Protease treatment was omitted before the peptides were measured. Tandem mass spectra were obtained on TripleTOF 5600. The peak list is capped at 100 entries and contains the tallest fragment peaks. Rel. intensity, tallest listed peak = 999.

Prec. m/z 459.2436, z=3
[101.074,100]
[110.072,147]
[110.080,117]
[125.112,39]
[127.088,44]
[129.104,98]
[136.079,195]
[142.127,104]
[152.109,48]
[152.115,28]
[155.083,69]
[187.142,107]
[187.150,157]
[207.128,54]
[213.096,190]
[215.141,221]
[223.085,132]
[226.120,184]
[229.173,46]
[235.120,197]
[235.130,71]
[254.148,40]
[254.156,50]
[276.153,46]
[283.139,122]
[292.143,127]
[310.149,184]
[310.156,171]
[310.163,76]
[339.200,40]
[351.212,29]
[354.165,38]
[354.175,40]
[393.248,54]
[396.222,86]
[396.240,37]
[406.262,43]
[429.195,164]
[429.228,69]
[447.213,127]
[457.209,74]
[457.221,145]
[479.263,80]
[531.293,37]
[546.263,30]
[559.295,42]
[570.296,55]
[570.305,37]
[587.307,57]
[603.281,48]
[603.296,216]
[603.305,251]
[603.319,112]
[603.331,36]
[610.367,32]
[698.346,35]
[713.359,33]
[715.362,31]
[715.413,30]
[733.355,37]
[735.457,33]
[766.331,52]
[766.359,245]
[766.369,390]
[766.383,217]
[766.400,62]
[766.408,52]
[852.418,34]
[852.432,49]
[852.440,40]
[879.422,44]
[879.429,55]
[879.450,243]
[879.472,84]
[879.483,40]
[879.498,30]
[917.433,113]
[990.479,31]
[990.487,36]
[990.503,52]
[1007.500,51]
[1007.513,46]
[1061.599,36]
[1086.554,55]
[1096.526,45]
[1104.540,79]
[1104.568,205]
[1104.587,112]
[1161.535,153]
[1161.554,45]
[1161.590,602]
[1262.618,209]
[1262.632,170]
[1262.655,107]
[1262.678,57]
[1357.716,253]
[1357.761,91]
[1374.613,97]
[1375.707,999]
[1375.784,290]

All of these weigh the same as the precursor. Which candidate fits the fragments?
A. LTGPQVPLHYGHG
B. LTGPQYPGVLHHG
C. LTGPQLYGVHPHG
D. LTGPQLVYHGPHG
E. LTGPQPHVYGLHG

Choice C, LTGPQLYGVHPHG.

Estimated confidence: high, 99%
Peaks accounted for:
- 101.074: immonium Q
- 110.072: immonium H
- 187.142: a2
- 213.096: y2
- 215.141: b2
- 254.148: b3-H2O
- 283.139: int. GPQ
- 292.143: y3-H2O
- 310.149: y3
- 339.200: int. PQL
- 351.212: b4-H2O
- 396.222: int. GPQL
- 429.195: y4-H2O
- 447.213: y4
- 457.221: int. YGVH
- 479.263: b5-H2O
- 546.263: y5
- 559.295: int. PQLYG
- 603.296: y6
- 610.367: b6
- 766.359: y7
- 879.450: y8
- 990.479: y9-NH3
- 1007.500: y9
- 1104.568: y10
- 1161.590: y11
- 1262.632: y12
- 1375.707: precursor